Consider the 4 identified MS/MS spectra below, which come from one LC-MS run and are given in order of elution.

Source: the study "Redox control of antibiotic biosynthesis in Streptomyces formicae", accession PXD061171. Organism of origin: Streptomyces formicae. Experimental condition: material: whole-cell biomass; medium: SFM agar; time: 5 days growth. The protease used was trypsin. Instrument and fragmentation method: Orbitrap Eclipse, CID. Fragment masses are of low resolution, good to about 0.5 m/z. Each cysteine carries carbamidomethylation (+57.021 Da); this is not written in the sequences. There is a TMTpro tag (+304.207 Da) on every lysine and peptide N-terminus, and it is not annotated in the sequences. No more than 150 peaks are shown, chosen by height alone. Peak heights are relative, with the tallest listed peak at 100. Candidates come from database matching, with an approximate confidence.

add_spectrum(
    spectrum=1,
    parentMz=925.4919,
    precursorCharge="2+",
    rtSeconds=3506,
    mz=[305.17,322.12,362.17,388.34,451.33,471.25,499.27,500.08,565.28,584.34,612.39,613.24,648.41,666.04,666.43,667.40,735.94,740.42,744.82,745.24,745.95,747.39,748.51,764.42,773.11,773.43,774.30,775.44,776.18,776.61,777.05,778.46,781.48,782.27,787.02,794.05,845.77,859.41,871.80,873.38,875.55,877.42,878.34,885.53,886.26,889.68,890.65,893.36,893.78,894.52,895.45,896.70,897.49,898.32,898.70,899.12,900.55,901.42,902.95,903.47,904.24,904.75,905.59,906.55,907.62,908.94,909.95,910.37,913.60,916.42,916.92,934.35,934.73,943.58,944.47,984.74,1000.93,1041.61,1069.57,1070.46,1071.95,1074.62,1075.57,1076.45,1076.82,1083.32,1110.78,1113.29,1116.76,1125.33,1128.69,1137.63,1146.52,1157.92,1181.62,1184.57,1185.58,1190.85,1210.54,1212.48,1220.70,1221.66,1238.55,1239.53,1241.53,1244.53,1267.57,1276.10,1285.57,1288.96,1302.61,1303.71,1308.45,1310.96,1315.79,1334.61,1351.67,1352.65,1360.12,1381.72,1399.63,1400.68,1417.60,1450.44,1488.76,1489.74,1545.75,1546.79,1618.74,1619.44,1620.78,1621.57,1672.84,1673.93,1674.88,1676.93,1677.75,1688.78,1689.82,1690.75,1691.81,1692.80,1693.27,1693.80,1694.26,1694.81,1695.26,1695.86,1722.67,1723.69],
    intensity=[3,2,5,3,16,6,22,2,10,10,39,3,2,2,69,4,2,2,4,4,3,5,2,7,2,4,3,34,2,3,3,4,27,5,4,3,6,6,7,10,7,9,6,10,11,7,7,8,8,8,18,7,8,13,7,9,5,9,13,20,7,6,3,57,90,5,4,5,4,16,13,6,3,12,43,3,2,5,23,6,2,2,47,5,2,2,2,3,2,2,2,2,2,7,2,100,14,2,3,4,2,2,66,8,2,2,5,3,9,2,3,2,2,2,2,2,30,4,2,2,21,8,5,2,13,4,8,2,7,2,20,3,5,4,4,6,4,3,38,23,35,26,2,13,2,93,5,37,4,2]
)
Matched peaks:
ion	m/z
b1	362.17
y1	451.33
a2	471.25
b2	499.27
b2 M+1	500.08
y2	565.28
a3	584.34
b3	612.39
b3 M+1	613.24
y3	666.43
y3 M+1	667.40
a4	747.39
y4-NH3	764.42
b4	775.44
y4	781.48
b5	906.55
prec-H2O²⁺	916.42
y5	944.47
b6	1069.57
b6 M+1	1070.46
y6	1075.57
y6 M+1	1076.45
b7	1184.57
b7 M+1	1185.58
y7-H2O	1220.70
y7	1238.55
y7 M+1	1239.53
b8-H2O	1267.57
b8	1285.57
y8	1351.67
y8 M+1	1352.65
b9-H2O	1381.72
b9	1399.63
b9 M+1	1400.68
y9	1488.76
y9 M+1	1489.74
Candidates:
  GHLYMYDTNK (confidence 99%)
Modified residues: only the fixed ones
Monoisotopic mass: 1848.9690 Da
Intensity explained: 46%
Bond coverage: 9 of 9

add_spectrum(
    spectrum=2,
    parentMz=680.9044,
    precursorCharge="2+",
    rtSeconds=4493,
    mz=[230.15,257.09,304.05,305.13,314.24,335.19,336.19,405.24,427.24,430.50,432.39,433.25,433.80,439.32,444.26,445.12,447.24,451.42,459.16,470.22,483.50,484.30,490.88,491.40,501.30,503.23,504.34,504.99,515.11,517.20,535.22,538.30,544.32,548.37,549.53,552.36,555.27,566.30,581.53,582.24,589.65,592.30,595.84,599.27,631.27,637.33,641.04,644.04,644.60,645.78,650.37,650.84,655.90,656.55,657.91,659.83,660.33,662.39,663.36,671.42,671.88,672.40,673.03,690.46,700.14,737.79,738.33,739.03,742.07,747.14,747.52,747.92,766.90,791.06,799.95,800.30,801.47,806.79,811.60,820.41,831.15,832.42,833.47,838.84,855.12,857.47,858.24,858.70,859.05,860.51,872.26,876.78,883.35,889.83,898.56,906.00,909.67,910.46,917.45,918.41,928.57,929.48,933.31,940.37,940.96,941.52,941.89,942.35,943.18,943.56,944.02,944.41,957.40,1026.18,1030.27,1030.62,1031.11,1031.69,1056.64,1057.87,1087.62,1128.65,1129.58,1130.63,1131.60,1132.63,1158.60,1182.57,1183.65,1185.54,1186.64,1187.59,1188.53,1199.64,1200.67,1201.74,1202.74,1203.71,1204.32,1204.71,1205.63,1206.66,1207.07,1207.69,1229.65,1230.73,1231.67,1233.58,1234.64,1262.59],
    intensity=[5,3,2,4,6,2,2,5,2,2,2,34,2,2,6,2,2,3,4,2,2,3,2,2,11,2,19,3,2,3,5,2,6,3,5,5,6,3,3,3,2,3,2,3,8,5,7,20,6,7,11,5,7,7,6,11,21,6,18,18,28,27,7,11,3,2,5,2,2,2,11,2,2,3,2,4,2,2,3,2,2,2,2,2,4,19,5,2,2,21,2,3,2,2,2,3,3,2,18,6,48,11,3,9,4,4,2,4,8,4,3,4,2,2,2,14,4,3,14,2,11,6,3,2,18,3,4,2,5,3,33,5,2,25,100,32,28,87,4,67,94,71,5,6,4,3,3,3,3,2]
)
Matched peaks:
ion	m/z
a1	405.24
b1	433.25
y4	444.26
y4 M+1	445.12
y5-NH3	484.30
y5	501.30
b2	504.34
a3	662.39
y7	671.42
prec-H2O²⁺	671.88
b3	690.46
b4	747.52
y8	857.47
b5	860.51
b6	917.45
b6 M+1	918.41
y9	928.57
y9 M+1	929.48
b7	1030.62
b8	1087.62
b9	1186.64
b9 M+1	1187.59
Candidates:
  QAWGLGLGVR (confidence 99%)
Modified residues: only the fixed ones
Monoisotopic mass: 1359.7948 Da
Intensity explained: 25%
Bond coverage: 9 of 9

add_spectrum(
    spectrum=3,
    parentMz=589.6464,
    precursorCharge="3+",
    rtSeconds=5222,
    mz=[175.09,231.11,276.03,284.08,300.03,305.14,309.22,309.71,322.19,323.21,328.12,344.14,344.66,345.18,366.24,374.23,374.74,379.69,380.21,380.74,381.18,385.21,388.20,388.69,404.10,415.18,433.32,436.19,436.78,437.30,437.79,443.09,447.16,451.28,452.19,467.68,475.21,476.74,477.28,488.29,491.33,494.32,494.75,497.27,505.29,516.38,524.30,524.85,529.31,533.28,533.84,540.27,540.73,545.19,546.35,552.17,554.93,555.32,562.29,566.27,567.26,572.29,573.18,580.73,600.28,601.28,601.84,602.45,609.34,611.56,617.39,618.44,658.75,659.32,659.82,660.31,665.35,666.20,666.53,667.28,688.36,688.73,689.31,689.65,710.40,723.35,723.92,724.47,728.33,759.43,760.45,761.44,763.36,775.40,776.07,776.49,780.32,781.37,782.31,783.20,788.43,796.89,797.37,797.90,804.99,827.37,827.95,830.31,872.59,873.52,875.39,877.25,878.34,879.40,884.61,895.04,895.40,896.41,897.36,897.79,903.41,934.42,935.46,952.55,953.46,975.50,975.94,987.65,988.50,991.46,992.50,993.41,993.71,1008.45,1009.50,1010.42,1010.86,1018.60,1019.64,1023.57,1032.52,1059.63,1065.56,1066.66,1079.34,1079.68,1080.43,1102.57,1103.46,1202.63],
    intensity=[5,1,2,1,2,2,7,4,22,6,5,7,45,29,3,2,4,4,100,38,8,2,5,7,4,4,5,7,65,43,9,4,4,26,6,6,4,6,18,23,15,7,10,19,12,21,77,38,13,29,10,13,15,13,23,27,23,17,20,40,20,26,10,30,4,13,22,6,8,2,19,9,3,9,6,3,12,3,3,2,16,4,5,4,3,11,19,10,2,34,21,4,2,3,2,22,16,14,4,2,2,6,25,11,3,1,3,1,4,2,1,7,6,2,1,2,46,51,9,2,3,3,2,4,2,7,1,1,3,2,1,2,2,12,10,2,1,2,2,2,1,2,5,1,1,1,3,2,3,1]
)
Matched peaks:
ion	m/z
y1	175.09
y2-NH3	305.14
y2	322.19
b6²⁺	380.21
b7²⁺	436.78
y3	451.28
y3 M+1	452.19
b8²⁺	494.75
y9²⁺	540.73
b3	546.35
y4	566.27
y4 M+1	567.26
b10²⁺	601.84
b4	617.39
b4 M+1	618.44
b11²⁺	659.32
y5	665.35
y5 M+1	666.20
b5	688.36
b12²⁺	723.35
b6	759.43
b6 M+1	760.45
y6-NH3	763.36
y6	780.32
b13²⁺	796.89
b7	872.59
b7 M+1	873.52
y7	895.40
y8	1008.45
b9	1102.57
Candidates:
  AAVAAALDDVDEFR (confidence 99%)
Modified residues: only the fixed ones
Monoisotopic mass: 1765.9171 Da
Intensity explained: 35%
Bond coverage: 11 of 13

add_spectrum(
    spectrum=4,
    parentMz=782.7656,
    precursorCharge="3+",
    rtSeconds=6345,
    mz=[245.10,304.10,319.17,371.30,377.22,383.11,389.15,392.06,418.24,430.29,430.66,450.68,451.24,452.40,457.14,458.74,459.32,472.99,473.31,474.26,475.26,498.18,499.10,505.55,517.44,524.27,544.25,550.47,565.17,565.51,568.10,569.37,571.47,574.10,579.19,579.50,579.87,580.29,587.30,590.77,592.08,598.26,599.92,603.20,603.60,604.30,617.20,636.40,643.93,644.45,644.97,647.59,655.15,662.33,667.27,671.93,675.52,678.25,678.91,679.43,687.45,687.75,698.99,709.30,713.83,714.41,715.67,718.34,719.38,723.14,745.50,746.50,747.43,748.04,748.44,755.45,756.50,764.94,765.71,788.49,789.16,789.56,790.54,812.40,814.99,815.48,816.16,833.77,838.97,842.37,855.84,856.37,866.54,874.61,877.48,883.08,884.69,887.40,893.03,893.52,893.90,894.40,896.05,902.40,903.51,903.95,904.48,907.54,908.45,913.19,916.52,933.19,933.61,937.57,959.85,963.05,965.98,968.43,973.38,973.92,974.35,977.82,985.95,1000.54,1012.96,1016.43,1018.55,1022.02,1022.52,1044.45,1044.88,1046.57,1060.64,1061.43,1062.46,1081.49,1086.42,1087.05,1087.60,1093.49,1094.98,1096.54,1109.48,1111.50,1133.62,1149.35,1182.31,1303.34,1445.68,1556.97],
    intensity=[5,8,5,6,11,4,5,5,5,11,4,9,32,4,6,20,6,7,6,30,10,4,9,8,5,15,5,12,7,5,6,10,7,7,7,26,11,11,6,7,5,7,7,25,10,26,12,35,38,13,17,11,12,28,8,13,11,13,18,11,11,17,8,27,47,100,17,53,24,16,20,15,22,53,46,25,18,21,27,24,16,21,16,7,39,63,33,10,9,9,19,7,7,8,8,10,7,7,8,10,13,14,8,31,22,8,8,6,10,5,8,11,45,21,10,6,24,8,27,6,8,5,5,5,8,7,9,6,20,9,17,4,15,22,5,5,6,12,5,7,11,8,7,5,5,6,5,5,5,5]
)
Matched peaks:
ion	m/z
y2	304.10
y4	474.26
y4 M+1	475.26
y5	603.20
b10²⁺	643.93
b4	675.52
b11²⁺	687.45
b12-H2O²⁺	713.83
y6	718.34
y6 M+1	719.38
b12²⁺	723.14
b5	788.49
b14²⁺	815.48
y17²⁺	893.03
y8	902.40
y8 M+1	903.51
b7	916.52
b17²⁺	965.98
y9	973.38
b18²⁺	1022.52
b19²⁺	1087.05
Candidates:
  SLGLIAGQLESALADEGLER (confidence 90%)
Modified residues: only the fixed ones
Monoisotopic mass: 2345.2763 Da
Intensity explained: 24%
Bond coverage: 13 of 19